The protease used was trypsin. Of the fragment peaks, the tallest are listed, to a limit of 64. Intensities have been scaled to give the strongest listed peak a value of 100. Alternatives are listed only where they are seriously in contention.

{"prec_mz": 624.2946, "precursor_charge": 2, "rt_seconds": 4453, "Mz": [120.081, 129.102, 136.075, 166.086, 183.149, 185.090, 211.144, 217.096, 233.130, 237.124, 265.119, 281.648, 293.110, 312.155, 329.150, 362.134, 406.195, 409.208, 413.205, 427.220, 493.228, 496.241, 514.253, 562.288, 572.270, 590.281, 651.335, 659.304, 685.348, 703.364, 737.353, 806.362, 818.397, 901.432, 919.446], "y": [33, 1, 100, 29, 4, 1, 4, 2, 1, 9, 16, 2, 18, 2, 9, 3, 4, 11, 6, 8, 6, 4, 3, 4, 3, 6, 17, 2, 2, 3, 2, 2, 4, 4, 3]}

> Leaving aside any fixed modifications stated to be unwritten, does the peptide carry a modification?
No modification to report.

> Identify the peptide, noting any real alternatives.
YELSPLDTYF - 0.99

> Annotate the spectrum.
m/z 120.081: immonium F
m/z 136.075: immonium Y
m/z 166.086: y1
m/z 183.149: internal PL-28
m/z 185.090: internal SP
m/z 211.144: internal PL
m/z 265.119: a2
m/z 293.110: b2
m/z 329.150: y2
m/z 406.195: b3
m/z 413.205: internal SPLD
m/z 427.220: internal ELSP
m/z 493.228: b4
m/z 562.288: a5
m/z 572.270: b5-18
m/z 590.281: b5
m/z 685.348: b6-18
m/z 703.364: b6
m/z 737.353: y6-18
m/z 818.397: b7
m/z 901.432: b8-18
m/z 919.446: b8

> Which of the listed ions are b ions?
b2, b3, b4, b5, b6, b7 and b8.